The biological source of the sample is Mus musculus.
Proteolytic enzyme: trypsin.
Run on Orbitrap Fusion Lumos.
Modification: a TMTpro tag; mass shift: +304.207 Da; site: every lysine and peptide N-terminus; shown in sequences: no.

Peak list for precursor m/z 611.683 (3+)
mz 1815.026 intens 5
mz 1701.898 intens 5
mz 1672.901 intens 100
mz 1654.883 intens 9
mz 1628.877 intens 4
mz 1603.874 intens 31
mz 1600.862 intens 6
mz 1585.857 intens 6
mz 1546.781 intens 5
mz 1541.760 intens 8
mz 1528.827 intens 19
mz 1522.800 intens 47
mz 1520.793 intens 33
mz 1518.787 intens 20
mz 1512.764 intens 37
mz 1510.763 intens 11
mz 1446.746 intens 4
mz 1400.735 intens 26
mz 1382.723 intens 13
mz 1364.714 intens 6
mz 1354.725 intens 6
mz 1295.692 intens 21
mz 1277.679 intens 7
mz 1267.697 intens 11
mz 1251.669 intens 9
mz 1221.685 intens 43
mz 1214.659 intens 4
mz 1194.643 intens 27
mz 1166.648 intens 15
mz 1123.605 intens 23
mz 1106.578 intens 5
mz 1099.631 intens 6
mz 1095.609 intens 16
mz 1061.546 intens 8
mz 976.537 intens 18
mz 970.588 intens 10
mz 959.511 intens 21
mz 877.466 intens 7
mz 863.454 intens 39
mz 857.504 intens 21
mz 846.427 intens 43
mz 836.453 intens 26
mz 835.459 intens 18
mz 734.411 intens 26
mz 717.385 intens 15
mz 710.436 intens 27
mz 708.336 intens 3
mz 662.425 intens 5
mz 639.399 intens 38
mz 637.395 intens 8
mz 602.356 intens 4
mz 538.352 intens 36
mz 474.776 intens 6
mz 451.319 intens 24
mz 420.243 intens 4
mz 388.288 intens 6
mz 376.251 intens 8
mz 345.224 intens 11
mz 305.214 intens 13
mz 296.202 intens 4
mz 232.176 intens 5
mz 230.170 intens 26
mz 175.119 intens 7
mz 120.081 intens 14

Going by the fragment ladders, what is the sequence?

For the precursor at m/z 611.683 in charge state 3+, the neutral mass is 1832.027 Da.

We read the y series from the C-terminus, starting from water plus a proton (19.018):
y1 451.319: +432.301 = K(+304.21)
y2 538.352: +87.033 = S
y3 639.399: +101.047 = T
y4 710.436: +71.037 = A
y5 857.504: +147.068 = F
y6 970.588: +113.084 = L/I
y7 1099.631: +129.043 = E
y8 1214.659: +115.028 = D
Remaining mass between the last y ion and MH+: 618.38 = an unread stretch

b ladder (N-terminus first), start = proton (1.007):
b1 376.251: +375.244 = A with the terminal +304.21
b ion 734.411: +358.160 = an unread stretch
b ion 863.454: +129.043 = E
b ion 976.537: +113.083 = L/I
b ion 1123.605: +147.068 = F
b ion 1194.643: +71.038 = A
b ion 1295.692: +101.049 = T
b ion 1382.723: +87.031 = S
The gap from the last b ion to the whole peptide (MH+, less water) is 432.30, which corresponds to K(+304.21)

The complement of y 1214.659 lies 243.13 from b 376.251: tentatively R + S, order unknown

Partial sequence: A[243.13]DELFATSK. L = Leu or Ile.

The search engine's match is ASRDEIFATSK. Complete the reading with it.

Gap 243.13 -> SR (243.133)
Whole peptide: calculated 1832.029 Da, measured 1832.027.

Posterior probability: 0.99
Fragment ions: 120.081 [imm F] | 305.214 [cleaved tag] | 376.251 [b1] | 451.319 [y1] | 538.352 [y2] | 602.356 [b3-NH3] | 639.399 [y3] | 710.436 [y4] | 717.385 [b4-NH3] | 734.411 [b4] | 835.459 [a5] | 846.427 [b5-NH3] | 857.504 [y5] | 863.454 [b5] | 959.511 [b6-NH3] | 970.588 [y6] | 976.537 [b6] | 1095.609 [a7] | 1099.631 [y7] | 1106.578 [b7-NH3] | 1123.605 [b7] | 1166.648 [a8] | 1194.643 [b8] | 1214.659 [y8] | 1267.697 [a9] | 1277.679 [b9-H2O] | 1295.692 [b9] | 1354.725 [a10] | 1364.714 [b10-H2O] | 1382.723 [b10]